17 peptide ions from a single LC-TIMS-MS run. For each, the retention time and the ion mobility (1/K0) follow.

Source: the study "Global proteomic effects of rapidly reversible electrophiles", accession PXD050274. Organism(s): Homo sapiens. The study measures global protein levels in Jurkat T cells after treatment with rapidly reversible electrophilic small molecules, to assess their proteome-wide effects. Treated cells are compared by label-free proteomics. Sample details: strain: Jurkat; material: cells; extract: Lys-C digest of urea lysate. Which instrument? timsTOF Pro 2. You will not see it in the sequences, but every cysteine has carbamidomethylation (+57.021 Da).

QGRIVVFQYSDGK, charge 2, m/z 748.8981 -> 1/K0 1.004, RT 28.1 min
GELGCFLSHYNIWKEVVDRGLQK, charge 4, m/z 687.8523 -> 1/K0 0.854, RT 43.3 min
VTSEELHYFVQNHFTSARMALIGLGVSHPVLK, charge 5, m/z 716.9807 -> 1/K0 0.951, RT 42.2 min
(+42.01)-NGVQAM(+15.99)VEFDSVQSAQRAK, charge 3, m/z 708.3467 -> 1/K0 0.953, RT 24.9 min
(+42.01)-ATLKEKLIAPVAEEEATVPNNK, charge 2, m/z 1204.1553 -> 1/K0 1.256, RT 33.9 min
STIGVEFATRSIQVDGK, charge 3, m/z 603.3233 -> 1/K0 0.848, RT 32.5 min
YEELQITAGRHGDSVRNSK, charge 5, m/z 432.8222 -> 1/K0 0.759, RT 20.4 min
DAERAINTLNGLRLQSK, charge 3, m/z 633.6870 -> 1/K0 0.896, RT 30.7 min
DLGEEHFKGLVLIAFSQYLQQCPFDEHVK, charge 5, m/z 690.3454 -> 1/K0 0.901, RT 49.4 min
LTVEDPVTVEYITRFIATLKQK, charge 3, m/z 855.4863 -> 1/K0 1.048, RT 50.1 min
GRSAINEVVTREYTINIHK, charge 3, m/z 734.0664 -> 1/K0 0.934, RT 28.1 min
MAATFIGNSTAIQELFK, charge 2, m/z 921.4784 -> 1/K0 1.107, RT 46.7 min
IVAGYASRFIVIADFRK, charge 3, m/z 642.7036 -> 1/K0 0.921, RT 37.5 min
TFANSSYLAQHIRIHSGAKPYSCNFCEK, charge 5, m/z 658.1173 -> 1/K0 0.944, RT 28.7 min
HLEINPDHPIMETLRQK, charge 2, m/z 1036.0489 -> 1/K0 1.251, RT 34.2 min
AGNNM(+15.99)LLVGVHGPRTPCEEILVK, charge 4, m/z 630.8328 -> 1/K0 0.842, RT 31.4 min
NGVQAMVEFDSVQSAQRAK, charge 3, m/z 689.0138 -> 1/K0 0.942, RT 31.0 min